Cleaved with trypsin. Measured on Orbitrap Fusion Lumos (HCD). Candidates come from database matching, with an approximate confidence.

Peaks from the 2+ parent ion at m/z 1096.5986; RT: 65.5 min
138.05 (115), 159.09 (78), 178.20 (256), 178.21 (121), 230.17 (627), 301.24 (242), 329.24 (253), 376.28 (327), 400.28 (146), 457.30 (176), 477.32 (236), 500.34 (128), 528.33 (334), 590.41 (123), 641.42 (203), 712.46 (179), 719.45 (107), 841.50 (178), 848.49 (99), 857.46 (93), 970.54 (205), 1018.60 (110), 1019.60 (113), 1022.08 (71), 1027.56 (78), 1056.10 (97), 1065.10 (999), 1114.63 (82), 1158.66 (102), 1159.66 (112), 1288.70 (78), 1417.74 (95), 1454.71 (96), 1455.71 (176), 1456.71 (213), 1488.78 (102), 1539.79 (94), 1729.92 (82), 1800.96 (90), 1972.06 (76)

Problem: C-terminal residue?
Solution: Lysine, symbol K.

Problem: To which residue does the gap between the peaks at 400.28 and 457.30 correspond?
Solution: The distance between the peaks is 57.02, which fits the residue mass of glycine (G), 57.02.

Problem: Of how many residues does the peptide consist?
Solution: The peptide has 17 residues.

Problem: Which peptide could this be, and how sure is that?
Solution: (+229.16)-VAGALAEEGM(+15.99)GLEEITK(+229.16) (0.99)

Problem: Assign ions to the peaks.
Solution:
tag ion 230.17
a(1) 301.24
b(1) 329.24
y(1) 376.28
b(2) 400.28
b(3) 457.30
y(2) 477.32
a(4) 500.34
b(4) 528.33
y(3) 590.41
b(5) 641.42
b(6) 712.46
y(4) 719.45
b(7) 841.50
y(5) 848.49
b(8) 970.54
y(7) 1018.60
y(7) M+1 1019.60
b(9) 1027.56
y(9)-CH4SO 1158.66
y(9)-CH4SO M+1 1159.66

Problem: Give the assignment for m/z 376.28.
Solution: What appears at m/z 376.28 is y(1), namely the last residue (K), charge 1+.